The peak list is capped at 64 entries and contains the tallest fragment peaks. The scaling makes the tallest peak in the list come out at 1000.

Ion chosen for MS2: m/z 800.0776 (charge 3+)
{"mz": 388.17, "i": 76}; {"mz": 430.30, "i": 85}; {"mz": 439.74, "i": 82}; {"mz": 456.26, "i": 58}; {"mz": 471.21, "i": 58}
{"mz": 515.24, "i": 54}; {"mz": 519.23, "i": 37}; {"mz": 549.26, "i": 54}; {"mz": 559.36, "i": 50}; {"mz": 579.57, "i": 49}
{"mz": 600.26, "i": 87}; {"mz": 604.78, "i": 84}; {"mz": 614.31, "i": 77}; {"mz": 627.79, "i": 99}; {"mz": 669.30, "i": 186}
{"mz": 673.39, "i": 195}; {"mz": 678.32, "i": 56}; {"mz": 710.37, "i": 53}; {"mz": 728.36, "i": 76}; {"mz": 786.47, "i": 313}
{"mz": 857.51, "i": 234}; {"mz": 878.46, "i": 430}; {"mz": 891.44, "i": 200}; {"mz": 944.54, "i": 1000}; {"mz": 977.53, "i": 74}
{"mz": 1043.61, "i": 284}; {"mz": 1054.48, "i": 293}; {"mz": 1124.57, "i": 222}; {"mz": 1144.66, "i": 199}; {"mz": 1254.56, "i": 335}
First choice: SPSQAEKYYAETVSALNEVLAK (0.99)
Mods: none
Error: +1.9 ppm
Share of listed intensity explained: 67%
Cleavages seen: 10 of 21
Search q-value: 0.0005
Measured neutral mass: 2397.211 Da
Peaks accounted for:
y_9: 944.54
b_11: 1254.56
y_7: 786.47
b_9: 1054.48
y_10: 1043.61
y_8: 857.51
y_11: 1144.66
y_6: 673.39
b_12-H2O^2: 669.30
b_11^2: 627.79
b_6: 600.26
y_4: 430.30
b_7: 728.36
b_9-NH3^2: 519.23

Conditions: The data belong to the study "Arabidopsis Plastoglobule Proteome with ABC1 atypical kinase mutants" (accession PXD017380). The sample comes from Arabidopsis thaliana. The sample: strain: Col-0; time: 2.5 weeks growth; medium: soil, 16 hour photoperiod. The proteins underwent trypsin digestion. Source instrument: Q Exactive.